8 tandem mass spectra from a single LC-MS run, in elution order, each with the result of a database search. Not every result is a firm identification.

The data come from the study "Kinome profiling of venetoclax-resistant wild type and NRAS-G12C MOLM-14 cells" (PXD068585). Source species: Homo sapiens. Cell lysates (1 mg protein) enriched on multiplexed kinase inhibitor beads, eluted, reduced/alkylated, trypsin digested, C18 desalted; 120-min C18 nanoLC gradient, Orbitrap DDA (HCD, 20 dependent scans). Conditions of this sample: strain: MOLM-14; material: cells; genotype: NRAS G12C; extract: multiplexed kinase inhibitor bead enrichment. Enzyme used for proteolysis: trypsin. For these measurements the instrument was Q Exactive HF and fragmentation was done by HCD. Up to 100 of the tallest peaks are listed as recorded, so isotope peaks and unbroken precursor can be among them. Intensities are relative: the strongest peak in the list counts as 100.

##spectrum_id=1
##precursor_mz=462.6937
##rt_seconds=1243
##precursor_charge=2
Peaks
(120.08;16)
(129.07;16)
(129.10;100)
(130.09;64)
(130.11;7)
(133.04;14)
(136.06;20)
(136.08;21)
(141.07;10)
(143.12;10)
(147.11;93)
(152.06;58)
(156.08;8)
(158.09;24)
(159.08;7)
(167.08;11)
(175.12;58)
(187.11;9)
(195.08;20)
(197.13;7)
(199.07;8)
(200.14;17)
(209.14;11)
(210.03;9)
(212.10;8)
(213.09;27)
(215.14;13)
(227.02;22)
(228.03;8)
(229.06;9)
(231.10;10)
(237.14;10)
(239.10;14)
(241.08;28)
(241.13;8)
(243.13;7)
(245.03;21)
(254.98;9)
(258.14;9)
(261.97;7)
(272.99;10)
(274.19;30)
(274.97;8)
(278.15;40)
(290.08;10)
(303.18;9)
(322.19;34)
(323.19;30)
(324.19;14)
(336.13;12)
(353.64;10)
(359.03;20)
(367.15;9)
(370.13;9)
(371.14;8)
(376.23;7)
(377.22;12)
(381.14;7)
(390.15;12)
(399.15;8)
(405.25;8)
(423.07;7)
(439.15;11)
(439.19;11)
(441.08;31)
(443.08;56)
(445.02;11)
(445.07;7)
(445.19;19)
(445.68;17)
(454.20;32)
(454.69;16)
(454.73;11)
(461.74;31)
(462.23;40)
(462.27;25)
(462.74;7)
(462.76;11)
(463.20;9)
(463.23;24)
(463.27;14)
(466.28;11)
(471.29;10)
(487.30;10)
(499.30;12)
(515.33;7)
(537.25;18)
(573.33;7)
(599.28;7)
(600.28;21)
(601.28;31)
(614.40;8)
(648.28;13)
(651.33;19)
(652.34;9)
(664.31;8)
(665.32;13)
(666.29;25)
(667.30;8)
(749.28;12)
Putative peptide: EEEC[Carbamidomethyl]VMK
ID confidence: near certain, 98%
Fragment matches: y1-H2O = 129.10, y1 = 147.11, y1-NH3 = 130.09, y2 = 278.15, b2-H2O = 241.08, y5 = 666.29, y4 = 537.25, immonium C(cam) = 133.04, y5-H2O = 648.28, y3 = 377.22, a2 = 231.10, b3-H2O = 370.13, y5 isotope = 667.30, y1-H2O isotope = 130.11

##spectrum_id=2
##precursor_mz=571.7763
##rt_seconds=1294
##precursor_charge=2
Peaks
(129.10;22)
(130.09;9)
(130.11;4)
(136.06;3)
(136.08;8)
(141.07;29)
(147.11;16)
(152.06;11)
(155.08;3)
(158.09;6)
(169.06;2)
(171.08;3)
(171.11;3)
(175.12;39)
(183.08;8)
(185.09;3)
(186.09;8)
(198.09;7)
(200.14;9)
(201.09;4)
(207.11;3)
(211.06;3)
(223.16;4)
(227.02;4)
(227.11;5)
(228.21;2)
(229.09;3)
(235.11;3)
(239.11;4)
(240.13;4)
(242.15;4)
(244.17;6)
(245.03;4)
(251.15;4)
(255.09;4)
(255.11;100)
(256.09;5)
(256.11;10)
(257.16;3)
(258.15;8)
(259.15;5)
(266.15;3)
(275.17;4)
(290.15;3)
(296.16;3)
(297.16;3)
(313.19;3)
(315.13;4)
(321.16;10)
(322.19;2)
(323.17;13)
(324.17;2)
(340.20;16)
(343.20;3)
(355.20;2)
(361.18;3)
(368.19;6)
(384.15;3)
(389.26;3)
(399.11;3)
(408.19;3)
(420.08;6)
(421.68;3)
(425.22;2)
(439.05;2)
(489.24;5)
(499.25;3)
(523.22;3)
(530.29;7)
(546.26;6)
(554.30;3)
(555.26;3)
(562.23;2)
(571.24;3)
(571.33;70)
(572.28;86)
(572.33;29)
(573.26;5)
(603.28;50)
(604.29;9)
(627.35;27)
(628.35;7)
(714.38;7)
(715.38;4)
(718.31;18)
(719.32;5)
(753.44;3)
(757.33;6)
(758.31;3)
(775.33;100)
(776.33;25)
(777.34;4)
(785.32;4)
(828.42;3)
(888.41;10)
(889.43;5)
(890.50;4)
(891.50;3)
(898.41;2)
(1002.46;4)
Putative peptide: [Acetyl]-SANNSPPSAQK
ID confidence: very likely, 90%
Fragment matches: y6 = 627.35, y1-H2O = 129.10, y1 = 147.11, y1-NH3 = 130.09, b2-H2O = 183.08, y2-NH3 = 258.15, y6 isotope = 628.35, y5 = 530.29, y7 = 714.38, y1-H2O isotope = 130.11, y7 isotope = 715.38, b2 = 201.09, y2 = 275.17, b3 = 315.13, y2-H2O = 257.16, y8 = 828.42

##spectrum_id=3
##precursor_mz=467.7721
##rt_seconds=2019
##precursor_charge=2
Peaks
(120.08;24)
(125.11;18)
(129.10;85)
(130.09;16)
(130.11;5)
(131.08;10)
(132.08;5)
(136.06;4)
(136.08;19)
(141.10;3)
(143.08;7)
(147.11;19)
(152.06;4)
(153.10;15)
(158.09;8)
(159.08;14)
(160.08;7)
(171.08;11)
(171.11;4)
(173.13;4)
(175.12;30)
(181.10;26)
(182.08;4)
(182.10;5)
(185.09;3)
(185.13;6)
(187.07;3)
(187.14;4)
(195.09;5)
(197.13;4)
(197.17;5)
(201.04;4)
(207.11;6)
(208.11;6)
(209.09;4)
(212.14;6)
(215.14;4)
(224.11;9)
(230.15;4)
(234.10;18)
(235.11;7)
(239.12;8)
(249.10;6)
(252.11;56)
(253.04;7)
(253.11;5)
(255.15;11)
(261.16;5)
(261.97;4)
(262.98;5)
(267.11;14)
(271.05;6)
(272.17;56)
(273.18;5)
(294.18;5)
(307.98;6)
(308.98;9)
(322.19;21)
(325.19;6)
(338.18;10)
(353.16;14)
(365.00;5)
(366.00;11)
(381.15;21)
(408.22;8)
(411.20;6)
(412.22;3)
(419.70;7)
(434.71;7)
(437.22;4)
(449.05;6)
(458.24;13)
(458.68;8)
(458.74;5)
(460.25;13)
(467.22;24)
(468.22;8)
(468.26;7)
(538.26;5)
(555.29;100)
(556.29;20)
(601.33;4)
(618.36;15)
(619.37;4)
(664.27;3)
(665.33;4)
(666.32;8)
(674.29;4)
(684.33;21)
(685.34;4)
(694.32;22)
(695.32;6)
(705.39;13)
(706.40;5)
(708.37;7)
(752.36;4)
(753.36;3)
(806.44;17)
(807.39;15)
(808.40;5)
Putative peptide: KTSPLNFK
ID confidence: very likely, 90%
Fragment matches: y1-H2O = 129.10, immonium F = 120.08, y1 = 147.11, y7 = 806.44, y1-NH3 = 130.09, y5 = 618.36, y6 = 705.39, y3 = 408.22, b2-H2O = 212.14, y2 = 294.18, y6 isotope = 706.40, y4^2 = 261.16, y1-H2O isotope = 130.11, y5 isotope = 619.37, y5-NH3 = 601.33, b2 = 230.15

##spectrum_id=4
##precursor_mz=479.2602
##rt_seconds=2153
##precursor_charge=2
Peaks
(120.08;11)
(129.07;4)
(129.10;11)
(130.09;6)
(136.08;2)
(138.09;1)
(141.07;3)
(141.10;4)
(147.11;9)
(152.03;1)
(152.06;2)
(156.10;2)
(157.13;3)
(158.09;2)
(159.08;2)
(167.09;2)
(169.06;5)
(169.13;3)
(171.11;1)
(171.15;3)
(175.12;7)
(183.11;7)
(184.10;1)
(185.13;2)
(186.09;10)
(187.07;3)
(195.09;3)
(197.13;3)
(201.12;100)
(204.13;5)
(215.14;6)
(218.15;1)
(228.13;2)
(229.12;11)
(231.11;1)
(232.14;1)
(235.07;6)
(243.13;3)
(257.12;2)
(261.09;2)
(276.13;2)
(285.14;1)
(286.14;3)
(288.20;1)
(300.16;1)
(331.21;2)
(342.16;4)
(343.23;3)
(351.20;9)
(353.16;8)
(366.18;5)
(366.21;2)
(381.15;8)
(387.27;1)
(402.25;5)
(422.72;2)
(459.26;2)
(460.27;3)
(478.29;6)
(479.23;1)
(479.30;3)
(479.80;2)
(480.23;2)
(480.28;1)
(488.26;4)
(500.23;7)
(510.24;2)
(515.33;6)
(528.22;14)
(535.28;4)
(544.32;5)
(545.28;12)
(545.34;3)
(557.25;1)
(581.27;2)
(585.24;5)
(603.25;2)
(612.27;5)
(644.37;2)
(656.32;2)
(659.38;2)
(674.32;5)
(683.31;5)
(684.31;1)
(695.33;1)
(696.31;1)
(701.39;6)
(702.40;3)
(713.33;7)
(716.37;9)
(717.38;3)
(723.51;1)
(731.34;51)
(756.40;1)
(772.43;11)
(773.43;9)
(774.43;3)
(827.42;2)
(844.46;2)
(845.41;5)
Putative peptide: GQAGELAVGR
ID confidence: very likely, 90%
Fragment matches: y8 = 772.43, b2 = 186.09, y7^2 = 351.20, y8 isotope = 773.43, y1 = 175.12, y7 = 701.39, y5 = 515.33, y4 = 402.25, b2-NH3 = 169.06, y7 isotope = 702.40, y8 2nd isotope = 774.43, a2 = 158.09, y6 = 644.37, b3 = 257.12, y3 = 331.21, y2 = 232.14

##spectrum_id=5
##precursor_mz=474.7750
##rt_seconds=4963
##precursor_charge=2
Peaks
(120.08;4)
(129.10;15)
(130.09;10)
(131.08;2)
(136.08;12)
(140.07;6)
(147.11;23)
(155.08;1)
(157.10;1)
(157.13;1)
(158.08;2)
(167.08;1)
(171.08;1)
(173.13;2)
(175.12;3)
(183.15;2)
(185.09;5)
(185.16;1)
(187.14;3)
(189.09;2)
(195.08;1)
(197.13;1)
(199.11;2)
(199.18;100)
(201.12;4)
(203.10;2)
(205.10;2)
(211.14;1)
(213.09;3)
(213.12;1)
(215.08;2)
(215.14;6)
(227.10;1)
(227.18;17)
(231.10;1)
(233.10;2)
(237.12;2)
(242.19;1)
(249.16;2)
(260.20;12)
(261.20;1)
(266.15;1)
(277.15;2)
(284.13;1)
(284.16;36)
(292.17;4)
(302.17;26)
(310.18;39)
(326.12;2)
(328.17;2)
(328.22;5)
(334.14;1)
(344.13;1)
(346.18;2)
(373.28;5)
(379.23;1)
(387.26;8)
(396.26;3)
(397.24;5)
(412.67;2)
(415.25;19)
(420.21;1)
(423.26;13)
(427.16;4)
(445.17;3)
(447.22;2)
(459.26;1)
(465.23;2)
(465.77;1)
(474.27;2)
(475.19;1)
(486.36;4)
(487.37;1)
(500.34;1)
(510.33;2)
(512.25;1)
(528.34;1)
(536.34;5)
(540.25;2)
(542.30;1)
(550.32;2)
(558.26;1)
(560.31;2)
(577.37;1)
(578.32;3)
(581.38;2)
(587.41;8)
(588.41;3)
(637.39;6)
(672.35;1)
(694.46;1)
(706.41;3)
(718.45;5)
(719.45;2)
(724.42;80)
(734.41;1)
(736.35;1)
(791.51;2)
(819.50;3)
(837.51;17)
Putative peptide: ETMTLILK
ID confidence: very likely, 90%
Fragment matches: y1 = 147.11, y1-H2O = 129.10, y2 = 260.20, y1-NH3 = 130.09, y5 = 587.41, y3 = 373.28, y6 = 718.45, y4 = 486.36, y7 = 819.50, b2-H2O = 213.09, b4-H2O = 445.17, y5 isotope = 588.41, a2 = 203.10, y6 isotope = 719.45, b3-H2O = 344.13, b2 = 231.10, a3 = 334.14, y2-H2O = 242.19, y4 isotope = 487.37, y2 isotope = 261.20, prec-H2O^2 = 465.77

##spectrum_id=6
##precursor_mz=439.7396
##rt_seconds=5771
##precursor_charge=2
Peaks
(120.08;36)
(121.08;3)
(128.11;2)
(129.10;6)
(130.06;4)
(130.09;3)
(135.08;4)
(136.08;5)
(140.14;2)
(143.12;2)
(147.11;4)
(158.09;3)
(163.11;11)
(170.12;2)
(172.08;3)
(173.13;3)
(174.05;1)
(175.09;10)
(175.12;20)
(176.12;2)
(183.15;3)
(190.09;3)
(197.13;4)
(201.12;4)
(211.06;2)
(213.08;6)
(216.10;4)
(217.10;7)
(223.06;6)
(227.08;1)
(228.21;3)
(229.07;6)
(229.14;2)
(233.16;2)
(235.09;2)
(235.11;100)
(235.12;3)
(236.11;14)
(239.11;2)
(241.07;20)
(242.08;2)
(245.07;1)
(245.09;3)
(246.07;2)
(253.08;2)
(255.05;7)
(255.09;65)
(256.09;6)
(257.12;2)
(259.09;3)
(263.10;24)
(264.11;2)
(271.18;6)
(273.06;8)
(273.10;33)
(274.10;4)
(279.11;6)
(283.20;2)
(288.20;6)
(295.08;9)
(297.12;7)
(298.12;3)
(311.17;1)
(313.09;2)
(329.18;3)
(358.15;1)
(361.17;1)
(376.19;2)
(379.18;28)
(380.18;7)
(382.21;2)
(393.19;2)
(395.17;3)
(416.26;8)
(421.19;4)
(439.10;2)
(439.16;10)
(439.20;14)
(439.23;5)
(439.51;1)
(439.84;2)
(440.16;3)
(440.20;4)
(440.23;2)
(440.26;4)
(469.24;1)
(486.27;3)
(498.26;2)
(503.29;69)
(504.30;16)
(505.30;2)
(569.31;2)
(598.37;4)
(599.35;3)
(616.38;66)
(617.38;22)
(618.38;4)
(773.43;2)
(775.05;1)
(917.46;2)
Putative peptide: DFLSQLR
ID confidence: very likely, 95%
Fragment matches: a2 = 235.11, y4 = 503.29, y5 = 616.38, immonium F = 120.08, b2 = 263.10, y5 isotope = 617.38, y1 = 175.12, y4 isotope = 504.30, a2 isotope = 236.11, y3 = 416.26, y2-NH3 = 271.18, y2 = 288.20, int(SQ) = 216.10, int(LS) = 201.12, y5 2nd isotope = 618.38, y5-H2O = 598.37, y5-NH3 = 599.35, b2-H2O = 245.09, int(LS-CO) = 173.13, y4-NH3 = 486.27, int(LSQ) = 329.18, immonium F isotope = 121.08, y1-NH3 = 158.09, b2 isotope = 264.11, b3 = 376.19, y4 2nd isotope = 505.30, y1 isotope = 176.12, int(LSQ-H2O) = 311.17

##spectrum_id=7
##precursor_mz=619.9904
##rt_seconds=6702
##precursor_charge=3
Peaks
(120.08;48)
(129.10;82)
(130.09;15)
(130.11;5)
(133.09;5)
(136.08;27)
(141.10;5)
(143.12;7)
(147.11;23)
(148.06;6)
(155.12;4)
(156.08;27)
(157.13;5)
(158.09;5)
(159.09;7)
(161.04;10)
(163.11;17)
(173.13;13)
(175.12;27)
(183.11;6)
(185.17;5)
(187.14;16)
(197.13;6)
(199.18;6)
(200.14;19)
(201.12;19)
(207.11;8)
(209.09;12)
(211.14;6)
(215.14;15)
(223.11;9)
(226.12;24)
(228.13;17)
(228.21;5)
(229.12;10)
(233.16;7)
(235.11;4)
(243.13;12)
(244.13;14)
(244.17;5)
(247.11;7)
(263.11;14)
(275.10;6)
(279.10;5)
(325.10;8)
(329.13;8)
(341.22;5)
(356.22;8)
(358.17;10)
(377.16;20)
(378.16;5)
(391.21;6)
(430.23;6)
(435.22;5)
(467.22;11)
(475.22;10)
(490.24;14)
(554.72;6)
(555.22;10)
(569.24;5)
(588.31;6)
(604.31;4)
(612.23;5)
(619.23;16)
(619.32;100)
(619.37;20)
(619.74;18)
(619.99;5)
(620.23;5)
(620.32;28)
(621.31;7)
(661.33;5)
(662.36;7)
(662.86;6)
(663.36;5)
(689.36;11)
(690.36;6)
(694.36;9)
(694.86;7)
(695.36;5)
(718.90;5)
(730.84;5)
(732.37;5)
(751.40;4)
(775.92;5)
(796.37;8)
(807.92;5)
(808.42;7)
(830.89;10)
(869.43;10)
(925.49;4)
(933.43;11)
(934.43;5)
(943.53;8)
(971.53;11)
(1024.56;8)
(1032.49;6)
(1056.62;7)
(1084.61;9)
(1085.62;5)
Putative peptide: DKNIIELVHQVSM[Oxidation]GMK
ID confidence: toss-up, 50%
Next best: DKNIIELVHQVSMGM[Oxidation]K - toss-up, 40%
These differ only in where the modification sits.
Fragment matches for the first candidate: y1-H2O = 129.10, b2-H2O = 226.12, y1 = 147.11, y1-NH3 = 130.09, b2 = 244.13, y8^2 = 467.22, y8 = 933.43, y8-CH4SO = 869.43, b3 = 358.17, y12^2 = 694.36, y7 = 796.37, y12^2 isotope = 694.86, y12-CH4SO^2 = 662.36, y14^2 isotope = 808.42, y12-CH4SO^2 isotope = 662.86, y9 = 1032.49, prec^3 = 619.99, y12-CH4SO^2 2nd isotope = 663.36, y14-CH4SO^2 = 775.92, y14^2 = 807.92, y1-H2O isotope = 130.11, y12^2 2nd isotope = 695.36, y8 isotope = 934.43, y5 = 569.24, y8-CH4SO^2 = 435.22, y7-CH4SO = 732.37, y6-CH4SO = 604.31

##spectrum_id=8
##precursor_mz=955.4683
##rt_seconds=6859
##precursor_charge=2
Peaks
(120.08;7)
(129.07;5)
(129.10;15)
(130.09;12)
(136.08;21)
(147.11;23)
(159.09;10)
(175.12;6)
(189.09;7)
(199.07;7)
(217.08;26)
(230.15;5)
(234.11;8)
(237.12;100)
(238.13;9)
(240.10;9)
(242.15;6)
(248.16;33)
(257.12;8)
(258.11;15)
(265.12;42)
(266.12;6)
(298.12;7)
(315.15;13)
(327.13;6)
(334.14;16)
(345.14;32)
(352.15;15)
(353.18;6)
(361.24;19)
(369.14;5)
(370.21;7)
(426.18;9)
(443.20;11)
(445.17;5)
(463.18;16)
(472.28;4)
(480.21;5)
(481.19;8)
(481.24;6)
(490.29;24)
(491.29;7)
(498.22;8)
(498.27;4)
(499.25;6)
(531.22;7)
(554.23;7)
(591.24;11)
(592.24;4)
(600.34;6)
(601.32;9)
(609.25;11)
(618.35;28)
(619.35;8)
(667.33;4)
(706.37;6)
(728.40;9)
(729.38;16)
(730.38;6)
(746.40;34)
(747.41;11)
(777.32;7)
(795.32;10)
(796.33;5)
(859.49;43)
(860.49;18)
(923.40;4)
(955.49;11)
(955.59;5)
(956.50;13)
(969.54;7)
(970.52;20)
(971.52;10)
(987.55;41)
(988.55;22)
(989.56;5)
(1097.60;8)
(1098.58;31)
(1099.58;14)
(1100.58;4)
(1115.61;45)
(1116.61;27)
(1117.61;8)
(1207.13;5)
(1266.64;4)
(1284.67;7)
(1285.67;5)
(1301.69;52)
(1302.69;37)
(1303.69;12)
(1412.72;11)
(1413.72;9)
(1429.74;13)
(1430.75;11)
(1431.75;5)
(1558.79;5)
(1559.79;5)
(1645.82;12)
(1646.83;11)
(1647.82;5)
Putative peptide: TYSEQWQQLQQELTK
ID confidence: near certain, 99%
Fragment matches: a2 = 237.12, y10 = 1301.69, y9 = 1115.61, y7 = 859.49, b2 = 265.12, y8 = 987.55, y10 isotope = 1302.69, y6 = 746.40, y2 = 248.16, int(SEQ) = 345.14, y9-NH3 = 1098.58, y5 = 618.35, y9 isotope = 1116.61, int(SE) = 217.08, y4 = 490.29, y1 = 147.11, y8 isotope = 988.55, immonium Y = 136.08, y8-NH3 = 970.52, y3 = 361.24, y7 isotope = 860.49, b3-H2O = 334.14, b4-H2O = 463.18, y6-NH3 = 729.38, int(EQ) = 258.11, b3 = 352.15, y1-H2O = 129.10, y9-NH3 isotope = 1099.58, y11 = 1429.74, int(QW) = 315.15, y10 2nd isotope = 1303.69, y13 = 1645.82, y1-NH3 = 130.09, y13 isotope = 1646.83, y11-NH3 = 1412.72, b5-H2O = 591.24, b5 = 609.25, y11 isotope = 1430.75, int(QWQ) = 443.20, y6 isotope = 747.41, immonium W = 159.09, y8-NH3 isotope = 971.52, y5-NH3 = 601.32, int(EQ-H2O) = 240.10, y6-H2O = 728.40, a2 isotope = 238.13, y11-NH3 isotope = 1413.72, y5 isotope = 619.35, y9 2nd isotope = 1117.61, int(QQ) = 257.12, y9-H2O = 1097.60, b4 = 481.19, int(SEQW) = 531.22, b6-H2O = 777.32, y10-NH3 = 1284.67, int(SE-CO) = 189.09, int(SE-H2O) = 199.07, y8-H2O = 969.54, int(QQL) = 370.21, y4 isotope = 491.29, int(LQQE) = 499.25, y11-H2O^2 = 706.37, b2 isotope = 266.12, int(QL) = 242.15, y5-H2O = 600.34, int(SEQ-H2O) = 327.13, y6-NH3 isotope = 730.38, y12 = 1558.79, y12 isotope = 1559.79, y11 2nd isotope = 1431.75, y8 2nd isotope = 989.56, y2-H2O = 230.15, y13 2nd isotope = 1647.82, y10-NH3 isotope = 1285.67, y9-NH3 2nd isotope = 1100.58, b7 = 923.40, y4-H2O = 472.28, int(QQLQ) = 498.27